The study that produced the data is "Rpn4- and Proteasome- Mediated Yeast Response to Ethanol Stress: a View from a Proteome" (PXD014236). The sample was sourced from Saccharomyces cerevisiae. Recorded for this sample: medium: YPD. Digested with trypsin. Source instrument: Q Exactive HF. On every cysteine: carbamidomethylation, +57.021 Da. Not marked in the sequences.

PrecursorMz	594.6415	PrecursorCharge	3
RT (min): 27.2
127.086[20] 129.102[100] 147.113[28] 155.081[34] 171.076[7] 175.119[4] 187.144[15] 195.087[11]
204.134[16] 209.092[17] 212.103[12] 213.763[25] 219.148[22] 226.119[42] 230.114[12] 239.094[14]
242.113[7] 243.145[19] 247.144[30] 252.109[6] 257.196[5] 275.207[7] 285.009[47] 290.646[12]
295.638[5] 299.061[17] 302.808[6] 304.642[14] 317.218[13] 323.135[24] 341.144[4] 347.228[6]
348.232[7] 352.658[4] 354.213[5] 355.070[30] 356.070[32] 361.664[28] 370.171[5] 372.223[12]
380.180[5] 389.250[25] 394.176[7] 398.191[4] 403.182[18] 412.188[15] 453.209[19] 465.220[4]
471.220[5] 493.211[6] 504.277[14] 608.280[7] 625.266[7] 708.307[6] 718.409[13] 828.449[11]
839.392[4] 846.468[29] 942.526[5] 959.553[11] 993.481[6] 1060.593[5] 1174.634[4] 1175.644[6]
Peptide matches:
1. PGSGATHNTLGATLDNKK (very high)
Modified residues: none
Calculated monoisotopic mass: 1780.9068 Da
Mass error: -2.3 ppm
Share of listed intensity explained: 51%
Cleavages seen: 14 of 17
Protein match: NADPH-dependent methylglyoxal reductase GRE2 (GRE2, Q12068)
Neutral mass: 1780.903 Da
Residues whose order the peaks leave open: P1-G2, G4-A5, T13-L14
Fragment ions:
mz,ion
147.113,y_1
275.207,y_2
389.250,y_3
504.277,y_4
718.409,y_6
846.468,y_8
959.553,y_9
1060.593,y_10
1174.634,y_11
155.081,b_2
242.113,b_3
370.171,b_5
471.220,b_6
608.280,b_7
304.642,b_7^2+
361.664,b_8^2+
412.188,b_9^2+
993.481,b_11
129.102,y_1-H2O
257.196,y_2-H2O
372.223,y_3-NH3
828.449,y_8-H2O
942.526,y_9-NH3
453.209,b_6-H2O
295.638,b_7-H2O^2+
352.658,b_8-H2O^2+
403.182,b_9-H2O^2+
127.086,a_2
212.103,int(GAT-H2O)
230.114,int(GAT)
1175.644,y_11 isotope